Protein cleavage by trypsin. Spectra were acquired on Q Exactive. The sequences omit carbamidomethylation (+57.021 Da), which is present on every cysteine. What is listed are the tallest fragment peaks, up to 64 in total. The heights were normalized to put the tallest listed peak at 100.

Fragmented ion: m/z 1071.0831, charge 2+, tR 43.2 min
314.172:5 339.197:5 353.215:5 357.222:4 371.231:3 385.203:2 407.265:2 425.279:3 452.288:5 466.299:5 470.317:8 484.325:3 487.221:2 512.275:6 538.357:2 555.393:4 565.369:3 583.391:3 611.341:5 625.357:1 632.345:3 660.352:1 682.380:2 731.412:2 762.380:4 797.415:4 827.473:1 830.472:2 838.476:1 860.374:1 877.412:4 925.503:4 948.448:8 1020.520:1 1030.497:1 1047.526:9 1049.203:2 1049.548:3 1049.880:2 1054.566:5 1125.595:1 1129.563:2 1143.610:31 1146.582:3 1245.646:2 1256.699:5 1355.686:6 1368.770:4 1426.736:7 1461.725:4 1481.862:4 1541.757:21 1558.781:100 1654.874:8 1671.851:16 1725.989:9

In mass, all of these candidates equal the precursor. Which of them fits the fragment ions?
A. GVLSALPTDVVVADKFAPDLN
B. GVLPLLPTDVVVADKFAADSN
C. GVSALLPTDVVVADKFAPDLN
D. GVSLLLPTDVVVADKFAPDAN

Answer: D
The counts of b and y ions that match are 0 for A, 0 for B, 0 for C and 12 for D.

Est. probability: 0.99
Peak identities:
y(5): 487.221
y(7) +KF: 762.380
y(8) +D: 877.412
y(9) +A: 948.448
y(10) +V: 1047.526
y(11) +V: 1146.582
y(12) +V: 1245.646
y(14) +TD: 1461.725
y(15) +P: 1558.781
y(16) +L: 1671.851
b(6): 583.391
b(17): 1725.989
y(8)-NH3: 860.374
y(10)-NH3: 1030.497
y(11)-NH3: 1129.563
y(15)-NH3: 1541.757
b(4)-H2O: 339.197
b(5)-H2O: 452.288
b(6)-H2O: 565.369
a(6): 555.393
internal DVV: 314.172
internal LLPT: 425.279
internal PTDVV: 512.275
internal PTDVVV: 611.341